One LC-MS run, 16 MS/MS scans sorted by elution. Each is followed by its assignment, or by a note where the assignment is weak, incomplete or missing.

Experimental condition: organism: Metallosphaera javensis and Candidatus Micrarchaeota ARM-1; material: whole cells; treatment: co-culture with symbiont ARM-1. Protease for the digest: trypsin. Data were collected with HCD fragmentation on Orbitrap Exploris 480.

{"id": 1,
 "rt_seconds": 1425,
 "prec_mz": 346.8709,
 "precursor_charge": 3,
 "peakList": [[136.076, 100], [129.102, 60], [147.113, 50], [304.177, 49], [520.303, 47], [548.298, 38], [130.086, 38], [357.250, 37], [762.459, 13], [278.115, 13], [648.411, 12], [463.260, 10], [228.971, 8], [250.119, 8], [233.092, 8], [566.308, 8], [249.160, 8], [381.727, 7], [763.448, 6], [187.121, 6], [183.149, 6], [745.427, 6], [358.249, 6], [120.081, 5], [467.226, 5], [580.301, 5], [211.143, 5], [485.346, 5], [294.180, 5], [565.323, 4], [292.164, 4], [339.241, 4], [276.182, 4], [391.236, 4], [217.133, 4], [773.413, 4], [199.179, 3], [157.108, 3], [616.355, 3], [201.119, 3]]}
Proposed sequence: IYNYKPLK (very high, 99%)
Modified residues: none
Order not fixed by the main ion series: P6-L7
Peak annotations:
147.113  y1+
357.250  y3+
485.346  y4+
648.411  y5+
762.459  y6+
381.727  y6++
463.260  y7++
129.102  y1-H2O+
130.086  y1-NH3+
339.241  y3-H2O+
745.427  y6-NH3+
249.160  a2+
183.149  internal PL-CO
211.143  internal PL
250.119  internal YN-CO
278.115  internal YN
292.164  internal YK
136.076  immonium Y

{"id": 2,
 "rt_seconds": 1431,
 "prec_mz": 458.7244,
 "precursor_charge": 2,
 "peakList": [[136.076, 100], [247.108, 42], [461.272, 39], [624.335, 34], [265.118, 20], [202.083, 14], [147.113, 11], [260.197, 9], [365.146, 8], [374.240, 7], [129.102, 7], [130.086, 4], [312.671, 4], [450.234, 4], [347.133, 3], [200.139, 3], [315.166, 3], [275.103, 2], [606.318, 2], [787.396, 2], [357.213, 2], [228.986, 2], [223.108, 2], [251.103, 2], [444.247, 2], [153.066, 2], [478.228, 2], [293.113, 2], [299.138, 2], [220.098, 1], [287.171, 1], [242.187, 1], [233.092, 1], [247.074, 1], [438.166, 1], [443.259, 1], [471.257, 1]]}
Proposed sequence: EYYSNIK (very high, 99%)
Modified residues: none
Order not fixed by the main ion series: none
Peak annotations:
147.113  y1+
260.197  y2+
374.240  y3+
461.272  y4+
624.335  y5+
312.671  y5++
787.396  y6+
293.113  b2+
129.102  y1-H2O+
130.086  y1-NH3+
242.187  y2-H2O+
357.213  y3-NH3+
443.259  y4-H2O+
444.247  y4-NH3+
606.318  y5-H2O+
275.103  b2-H2O+
438.166  b3-H2O+
265.118  a2+
202.083  internal SN
223.108  internal YS-CO
233.092  internal YS-H2O
251.103  internal YS
315.166  internal SNI
347.133  internal YSN-H2O
365.146  internal YSN
478.228  internal YSNI
136.076  immonium Y

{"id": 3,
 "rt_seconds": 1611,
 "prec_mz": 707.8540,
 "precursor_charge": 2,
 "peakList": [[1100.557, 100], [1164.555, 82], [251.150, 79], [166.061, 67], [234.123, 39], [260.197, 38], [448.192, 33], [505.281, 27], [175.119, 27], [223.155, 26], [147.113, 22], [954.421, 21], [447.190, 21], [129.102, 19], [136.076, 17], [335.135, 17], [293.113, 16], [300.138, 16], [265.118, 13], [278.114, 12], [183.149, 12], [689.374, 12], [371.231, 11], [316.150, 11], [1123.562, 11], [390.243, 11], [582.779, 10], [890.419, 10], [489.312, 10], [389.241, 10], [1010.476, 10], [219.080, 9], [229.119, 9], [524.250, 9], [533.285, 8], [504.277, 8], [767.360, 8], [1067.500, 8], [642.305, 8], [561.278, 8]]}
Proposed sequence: IHPLSEVDTM[+15.9949]TR (high, 90%)
Modified residues: oxidation on M10
Order not fixed by the main ion series: I1-H2, S5-D8, T9-T11
Peak annotations:
175.119  y1+
524.250  y4+
954.421  y8+
1067.500  y9+
1164.555  y10+
582.779  y10++
251.150  b2+
890.419  y8-CH4SO+
1100.557  y10-CH4SO+
642.305  y11-H2O++
223.155  a2+
316.150  internal SEV

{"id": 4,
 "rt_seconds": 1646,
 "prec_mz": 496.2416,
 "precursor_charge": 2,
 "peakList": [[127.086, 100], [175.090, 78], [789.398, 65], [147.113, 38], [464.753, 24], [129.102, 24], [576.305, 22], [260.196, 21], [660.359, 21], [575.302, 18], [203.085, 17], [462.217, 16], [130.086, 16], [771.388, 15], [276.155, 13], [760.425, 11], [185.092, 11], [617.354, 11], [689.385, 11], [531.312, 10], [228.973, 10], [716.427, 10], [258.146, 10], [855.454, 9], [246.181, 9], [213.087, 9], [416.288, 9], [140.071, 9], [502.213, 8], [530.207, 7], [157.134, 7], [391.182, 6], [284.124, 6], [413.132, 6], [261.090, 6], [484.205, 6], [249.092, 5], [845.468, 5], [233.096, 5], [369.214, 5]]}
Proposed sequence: AMEEDGVLK (very high, 99%)
Modified residues: none
Order not fixed by the main ion series: A1-M2, G6-V7
Peak annotations:
147.113  y1+
260.196  y2+
416.288  y4+
531.312  y5+
660.359  y6+
789.398  y7+
203.085  b2+
129.102  y1-H2O+
130.086  y1-NH3+
771.388  y7-H2O+
175.090  a2+
233.096  internal ME-CO
261.090  internal ME

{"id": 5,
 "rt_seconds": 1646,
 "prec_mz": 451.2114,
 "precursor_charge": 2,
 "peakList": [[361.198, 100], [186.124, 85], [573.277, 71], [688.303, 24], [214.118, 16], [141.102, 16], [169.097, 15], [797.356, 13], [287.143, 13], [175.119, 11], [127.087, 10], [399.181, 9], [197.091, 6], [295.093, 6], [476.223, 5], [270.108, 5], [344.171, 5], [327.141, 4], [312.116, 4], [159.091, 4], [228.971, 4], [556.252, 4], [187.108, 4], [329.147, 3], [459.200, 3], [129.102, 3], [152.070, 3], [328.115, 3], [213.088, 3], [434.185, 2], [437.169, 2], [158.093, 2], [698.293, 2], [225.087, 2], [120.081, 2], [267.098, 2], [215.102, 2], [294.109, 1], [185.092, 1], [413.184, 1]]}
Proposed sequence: NVDPDWR (very high, 98%)
Modified residues: none
Order not fixed by the main ion series: N1-V2
Peak annotations:
175.119  y1+
361.198  y2+
476.223  y3+
573.277  y4+
287.143  y4++
688.303  y5+
214.118  b2+
329.147  b3+
158.093  y1-NH3+
344.171  y2-NH3+
459.200  y3-NH3+
556.252  y4-NH3+
197.091  b2-NH3+
312.116  b3-NH3+
186.124  a2+
185.092  internal DP-CO
187.108  internal VD-CO
213.088  internal DP
215.102  internal VD
328.115  internal DPD
159.091  immonium W

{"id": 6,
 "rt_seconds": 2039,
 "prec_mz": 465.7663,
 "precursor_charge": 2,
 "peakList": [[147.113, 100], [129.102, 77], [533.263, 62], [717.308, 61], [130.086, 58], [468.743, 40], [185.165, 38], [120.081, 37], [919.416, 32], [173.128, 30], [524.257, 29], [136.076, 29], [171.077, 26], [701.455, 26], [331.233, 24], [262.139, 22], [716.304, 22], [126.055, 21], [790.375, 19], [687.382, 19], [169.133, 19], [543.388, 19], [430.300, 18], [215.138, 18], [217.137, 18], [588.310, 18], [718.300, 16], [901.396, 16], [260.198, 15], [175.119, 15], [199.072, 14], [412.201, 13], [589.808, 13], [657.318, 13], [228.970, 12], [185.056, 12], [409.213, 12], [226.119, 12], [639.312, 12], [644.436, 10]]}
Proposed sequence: NDGTLVAIK (very high, 99%)
Modified residues: none
Order not fixed by the main ion series: N1-D2
Peak annotations:
147.113  y1+
260.198  y2+
331.233  y3+
430.300  y4+
543.388  y5+
644.436  y6+
701.455  y7+
129.102  y1-H2O+
130.086  y1-NH3+

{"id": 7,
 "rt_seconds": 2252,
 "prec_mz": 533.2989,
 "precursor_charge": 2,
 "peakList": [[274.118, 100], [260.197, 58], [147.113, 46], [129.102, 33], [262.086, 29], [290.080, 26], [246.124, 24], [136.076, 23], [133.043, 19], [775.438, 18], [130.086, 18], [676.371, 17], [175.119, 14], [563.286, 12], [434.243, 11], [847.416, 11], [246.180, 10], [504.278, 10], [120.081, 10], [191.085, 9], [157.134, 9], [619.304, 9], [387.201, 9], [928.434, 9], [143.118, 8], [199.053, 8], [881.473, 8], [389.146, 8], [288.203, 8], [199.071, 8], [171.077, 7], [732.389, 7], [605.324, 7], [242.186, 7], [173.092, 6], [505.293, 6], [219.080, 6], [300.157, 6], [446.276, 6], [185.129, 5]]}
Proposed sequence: LAYNVLSSAK (high, 90%)
Modified residues: none
Order not fixed by the main ion series: L1-A2, Y3-V5, L6-A9
Peak annotations:
147.113  y1+
505.293  y5+
881.473  y8+
185.129  b2+
129.102  y1-H2O+
130.086  y1-NH3+
157.134  a2+
136.076  immonium Y

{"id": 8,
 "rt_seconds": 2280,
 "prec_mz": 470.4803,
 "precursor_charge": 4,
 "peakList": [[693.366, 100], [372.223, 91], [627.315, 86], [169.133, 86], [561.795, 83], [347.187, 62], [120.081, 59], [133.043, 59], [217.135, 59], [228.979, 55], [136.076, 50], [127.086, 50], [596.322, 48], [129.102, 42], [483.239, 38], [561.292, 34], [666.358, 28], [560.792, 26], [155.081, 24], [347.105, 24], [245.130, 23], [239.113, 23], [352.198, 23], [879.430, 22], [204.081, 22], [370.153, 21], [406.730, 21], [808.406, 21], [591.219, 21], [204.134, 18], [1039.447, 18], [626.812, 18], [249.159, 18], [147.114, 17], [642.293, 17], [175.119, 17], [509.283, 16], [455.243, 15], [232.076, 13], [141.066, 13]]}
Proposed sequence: LMTHLPFC[+57.0215]ADPSHPAGK (very high, 99%)
Modified residues: carbamidomethylation on C8
Order not fixed by the main ion series: L1-M2, T3-H4, D10-P11, P14-A15
Peak annotations:
147.114  y1+
204.134  y2+
372.223  y4+
509.283  y5+
808.406  y8+
879.430  y9+
1039.447  y10+
245.130  b2+
483.239  b4+
596.322  b5+
693.366  b6+
347.187  b6++
642.293  b11++
129.102  y1-H2O+
217.135  a2+
455.243  a4+
204.081  internal C[+57.0215]A-CO
232.076  internal C[+57.0215]A
239.113  internal TH
352.198  internal THL
370.153  internal MTH
591.219  internal PFC[+57.0215]AD
120.081  immonium F
133.043  immonium C(cam)

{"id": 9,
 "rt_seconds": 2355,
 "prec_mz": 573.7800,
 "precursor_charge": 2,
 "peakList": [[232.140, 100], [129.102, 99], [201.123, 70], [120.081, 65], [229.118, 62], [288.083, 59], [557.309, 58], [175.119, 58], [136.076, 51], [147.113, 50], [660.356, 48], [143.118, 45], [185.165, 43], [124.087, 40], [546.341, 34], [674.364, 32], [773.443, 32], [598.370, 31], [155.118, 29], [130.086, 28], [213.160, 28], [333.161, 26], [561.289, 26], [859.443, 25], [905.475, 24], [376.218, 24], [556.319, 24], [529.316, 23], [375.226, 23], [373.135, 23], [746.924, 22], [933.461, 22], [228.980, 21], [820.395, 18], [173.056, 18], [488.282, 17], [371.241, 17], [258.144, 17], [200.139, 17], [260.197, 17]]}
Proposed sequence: GTENAWDVVR (high, 90%)
Modified residues: none
Order not fixed by the main ion series: G1-E3, N4-A5, D7-V9
Peak annotations:
175.119  y1+
488.282  y4+
674.364  y5+
859.443  y7+

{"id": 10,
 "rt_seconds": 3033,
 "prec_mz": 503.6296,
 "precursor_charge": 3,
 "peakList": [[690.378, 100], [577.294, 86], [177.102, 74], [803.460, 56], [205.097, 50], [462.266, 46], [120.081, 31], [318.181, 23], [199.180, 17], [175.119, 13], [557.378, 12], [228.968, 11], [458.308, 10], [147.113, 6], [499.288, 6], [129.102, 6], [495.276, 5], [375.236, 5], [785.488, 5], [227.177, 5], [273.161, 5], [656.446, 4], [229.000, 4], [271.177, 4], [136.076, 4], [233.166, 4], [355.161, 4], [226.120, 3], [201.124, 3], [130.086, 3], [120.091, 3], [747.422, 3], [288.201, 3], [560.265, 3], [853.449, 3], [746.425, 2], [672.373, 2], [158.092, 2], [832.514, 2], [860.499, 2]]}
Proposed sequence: KQEIPQEVVGLLR (high, 90%)
Modified residues: none
Order not fixed by the main ion series: K1-E3, P5-Q6, G10-L11
Peak annotations:
175.119  y1+
288.201  y2+
458.308  y4+
557.378  y5+
656.446  y6+
785.488  y7+
375.236  y10+++
499.288  b4+
853.449  b7+
158.092  y1-NH3+
271.177  y2-NH3+
120.081  b2-H2O++

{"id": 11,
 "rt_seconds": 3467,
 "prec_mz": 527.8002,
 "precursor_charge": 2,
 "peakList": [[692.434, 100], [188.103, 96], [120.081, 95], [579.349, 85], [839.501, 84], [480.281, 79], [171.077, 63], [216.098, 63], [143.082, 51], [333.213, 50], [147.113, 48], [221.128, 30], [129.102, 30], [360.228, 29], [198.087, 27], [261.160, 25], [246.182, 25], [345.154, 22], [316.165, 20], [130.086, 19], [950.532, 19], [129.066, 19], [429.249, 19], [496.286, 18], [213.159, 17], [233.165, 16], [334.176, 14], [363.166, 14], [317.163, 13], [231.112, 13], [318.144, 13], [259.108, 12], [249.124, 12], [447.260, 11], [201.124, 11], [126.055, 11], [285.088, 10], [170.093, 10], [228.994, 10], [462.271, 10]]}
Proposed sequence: NTFLVFSVK (very high, 99%)
Modified residues: none
Order not fixed by the main ion series: N1-T2
Peak annotations:
147.113  y1+
246.182  y2+
333.213  y3+
480.281  y4+
579.349  y5+
692.434  y6+
839.501  y7+
216.098  b2+
363.166  b3+
129.102  y1-H2O+
130.086  y1-NH3+
462.271  y4-H2O+
198.087  b2-H2O+
345.154  b3-H2O+
188.103  a2+
213.159  internal LV
221.128  internal TF-CO
231.112  internal TF-H2O
233.165  internal FL-CO
249.124  internal TF
261.160  internal FL
316.165  internal VFS-H2O
334.176  internal VFS
360.228  internal FLV
447.260  internal LVFS
120.081  immonium F

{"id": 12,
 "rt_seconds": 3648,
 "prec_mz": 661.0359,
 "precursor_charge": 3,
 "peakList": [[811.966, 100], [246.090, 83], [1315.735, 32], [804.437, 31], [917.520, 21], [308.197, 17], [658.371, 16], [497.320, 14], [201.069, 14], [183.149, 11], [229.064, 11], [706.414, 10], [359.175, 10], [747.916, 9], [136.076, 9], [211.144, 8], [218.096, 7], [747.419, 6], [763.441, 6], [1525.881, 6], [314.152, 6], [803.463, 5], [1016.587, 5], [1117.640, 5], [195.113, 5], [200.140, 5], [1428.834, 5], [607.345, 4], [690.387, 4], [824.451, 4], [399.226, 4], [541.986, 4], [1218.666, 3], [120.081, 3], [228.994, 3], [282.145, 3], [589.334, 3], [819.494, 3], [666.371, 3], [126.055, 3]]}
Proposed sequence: MNLPPLPTTVIGSYPRPK (very high, 99%)
Modified residues: none
Order not fixed by the main ion series: M1-N2, P7-T8, S13-Y14, P15-K18
Peak annotations:
497.320  y4+
747.419  y6+
804.437  y7+
917.520  y8+
1016.587  y9+
1117.640  y10+
1315.735  y12+
658.371  y12++
1428.834  y13+
1525.881  y14+
763.441  y14++
811.966  y15++
246.090  b2+
359.175  b3+
666.371  b6+
229.064  b2-NH3+
218.096  a2+
183.149  internal LP-CO
195.113  internal PP
211.144  internal LP
308.197  internal LPP
399.226  internal PTTV
607.345  internal PPLPTT
136.076  immonium Y

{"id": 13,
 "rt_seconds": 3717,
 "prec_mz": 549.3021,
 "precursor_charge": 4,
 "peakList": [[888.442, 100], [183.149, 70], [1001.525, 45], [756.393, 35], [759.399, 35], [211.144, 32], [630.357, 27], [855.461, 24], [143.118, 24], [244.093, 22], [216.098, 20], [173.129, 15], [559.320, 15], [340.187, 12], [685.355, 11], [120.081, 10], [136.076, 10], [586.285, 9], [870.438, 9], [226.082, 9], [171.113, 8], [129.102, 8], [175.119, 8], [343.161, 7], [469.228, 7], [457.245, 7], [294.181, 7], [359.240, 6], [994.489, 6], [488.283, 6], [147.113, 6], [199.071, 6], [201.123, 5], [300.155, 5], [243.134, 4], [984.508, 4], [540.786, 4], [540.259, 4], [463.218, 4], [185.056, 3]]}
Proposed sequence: GIEAGLSSIHVFIATSDVHLK (low, 60%); or other (low, 40%)
Peak annotations:
147.113  y1+
171.113  b2+
300.155  b3+
129.102  y1-H2O+
143.118  a2+
120.081  immonium F

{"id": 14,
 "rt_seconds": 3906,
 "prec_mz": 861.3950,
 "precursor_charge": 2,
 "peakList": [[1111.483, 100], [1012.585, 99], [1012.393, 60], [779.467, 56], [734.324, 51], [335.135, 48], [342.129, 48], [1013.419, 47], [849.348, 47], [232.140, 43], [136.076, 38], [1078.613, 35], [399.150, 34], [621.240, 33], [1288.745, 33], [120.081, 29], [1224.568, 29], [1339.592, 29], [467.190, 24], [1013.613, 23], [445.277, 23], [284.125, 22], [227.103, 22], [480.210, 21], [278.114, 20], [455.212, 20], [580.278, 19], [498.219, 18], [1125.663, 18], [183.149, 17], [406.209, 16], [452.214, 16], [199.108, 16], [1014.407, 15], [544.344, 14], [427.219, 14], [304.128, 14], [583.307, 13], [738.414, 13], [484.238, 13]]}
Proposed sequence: VGPEDIVYDLGC[+57.0215]GDGR (high, 90%)
Modified residues: carbamidomethylation on C12
Order not fixed by the main ion series: V1-E4, V7-Y8, G11-D14, G15-R16
Peak annotations:
232.140  y2+
621.240  y6+
734.324  y7+
849.348  y8+
1111.483  y10+
1224.568  y11+
1339.592  y12+
498.219  b5+
480.210  b5-H2O+
284.125  internal GPE
342.129  internal PED
399.150  internal GPED
455.212  internal PEDI
136.076  immonium Y

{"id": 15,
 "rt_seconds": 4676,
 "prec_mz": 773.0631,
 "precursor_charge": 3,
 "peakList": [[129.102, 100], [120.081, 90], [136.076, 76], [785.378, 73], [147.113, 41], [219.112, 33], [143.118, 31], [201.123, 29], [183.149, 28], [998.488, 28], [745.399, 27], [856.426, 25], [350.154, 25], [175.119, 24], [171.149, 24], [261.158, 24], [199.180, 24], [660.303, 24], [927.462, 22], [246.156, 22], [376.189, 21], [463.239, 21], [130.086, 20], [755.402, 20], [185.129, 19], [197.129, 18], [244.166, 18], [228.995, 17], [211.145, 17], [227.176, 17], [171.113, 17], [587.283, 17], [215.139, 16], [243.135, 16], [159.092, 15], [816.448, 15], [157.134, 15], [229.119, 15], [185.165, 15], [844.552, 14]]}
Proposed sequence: AFMIISSLDDLLAAAPTPEDAR (high, 90%)
Modified residues: none
Order not fixed by the main ion series: A1-F2, I5-L12, P16-T17, P18-D20
Peak annotations:
175.119  y1+
246.156  y2+
587.283  y5+
785.378  y7+
856.426  y8+
927.462  y9+
998.488  y10+
219.112  b2+
350.154  b3+
463.239  b4+
120.081  immonium F

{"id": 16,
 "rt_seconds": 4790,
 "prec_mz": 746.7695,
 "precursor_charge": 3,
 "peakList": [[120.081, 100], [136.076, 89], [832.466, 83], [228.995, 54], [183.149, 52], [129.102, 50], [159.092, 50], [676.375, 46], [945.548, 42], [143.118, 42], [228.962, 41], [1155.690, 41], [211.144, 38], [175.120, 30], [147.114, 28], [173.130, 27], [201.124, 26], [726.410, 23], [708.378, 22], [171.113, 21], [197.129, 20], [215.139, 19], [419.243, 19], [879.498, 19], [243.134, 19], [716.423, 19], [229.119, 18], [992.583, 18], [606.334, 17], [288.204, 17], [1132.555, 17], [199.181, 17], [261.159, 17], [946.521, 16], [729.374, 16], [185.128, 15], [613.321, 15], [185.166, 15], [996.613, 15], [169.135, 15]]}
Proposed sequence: LAEELGIPIFPIIGVGSLPFR (high, 90%)
Modified residues: none
Order not fixed by the main ion series: L1-A2, E3-G6, P8-F10, P11-I12, G14-V15, G16-L18, P19-F20
Peak annotations:
175.120  y1+
419.243  y3+
676.375  y6+
832.466  y8+
945.548  y9+
1155.690  y11+
185.128  b2+
613.321  b6+
726.410  b7+
120.081  immonium F